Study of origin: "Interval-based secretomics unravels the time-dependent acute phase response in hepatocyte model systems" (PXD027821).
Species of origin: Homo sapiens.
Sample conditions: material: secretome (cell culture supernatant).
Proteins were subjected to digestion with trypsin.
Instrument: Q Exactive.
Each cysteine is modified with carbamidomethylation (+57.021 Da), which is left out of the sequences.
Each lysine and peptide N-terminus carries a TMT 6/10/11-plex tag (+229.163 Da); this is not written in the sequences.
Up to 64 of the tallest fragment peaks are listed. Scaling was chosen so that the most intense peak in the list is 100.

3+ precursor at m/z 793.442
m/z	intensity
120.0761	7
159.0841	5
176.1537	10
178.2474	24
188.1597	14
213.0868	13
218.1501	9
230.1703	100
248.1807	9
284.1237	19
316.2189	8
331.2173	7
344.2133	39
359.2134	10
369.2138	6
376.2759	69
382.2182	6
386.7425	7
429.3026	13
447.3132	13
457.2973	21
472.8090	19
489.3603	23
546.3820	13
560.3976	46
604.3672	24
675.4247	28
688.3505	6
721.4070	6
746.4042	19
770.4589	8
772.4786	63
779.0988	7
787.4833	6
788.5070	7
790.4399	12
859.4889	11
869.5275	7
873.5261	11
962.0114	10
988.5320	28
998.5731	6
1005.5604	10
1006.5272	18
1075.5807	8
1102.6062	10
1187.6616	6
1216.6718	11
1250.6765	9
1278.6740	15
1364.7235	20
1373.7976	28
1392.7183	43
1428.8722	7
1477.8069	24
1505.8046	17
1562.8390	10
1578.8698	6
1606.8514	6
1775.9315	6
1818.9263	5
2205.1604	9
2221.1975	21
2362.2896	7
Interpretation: EFTRLEICNLTPDALK
Assignment confidence: high
Not ruled out: -
PTMs: only the fixed ones; Elemental formula: C100[13C]8H178N24[15N]2O31S; Calculated mass: 2377.3081 Da; Explained intensity: 58%; Protein: Calpain-1 catalytic subunit (CAPN1, P07384); Protein positions: 344-359; Measured neutral mass: 2377.304 Da; Residues the ladder does not order: F2-R4, L5-E6, I7-C8
Assigned peaks: internal PD at 213.0868, cleaved tag at 230.1703, internal PDA at 284.1237, a1+ at 331.2173, b1+ at 359.2134, y1+ at 376.2759, b4++ at 382.2182, y5++ at 386.7425, y2+ at 489.3603, y3+ at 560.3976, y4+ at 675.4247, b9-NH3++ at 688.3505, b4-NH3+ at 746.4042, y5+ at 772.4786, b5-NH3+ at 859.4889, y6+ at 873.5261, b6-NH3+ at 988.5320, b6+ at 1005.5604, a8+ at 1250.6765, b8+ at 1278.6740, a9+ at 1364.7235, b9+ at 1392.7183, a10+ at 1477.8069, b10+ at 1505.8046, b11+ at 1606.8514, b13+ at 1818.9263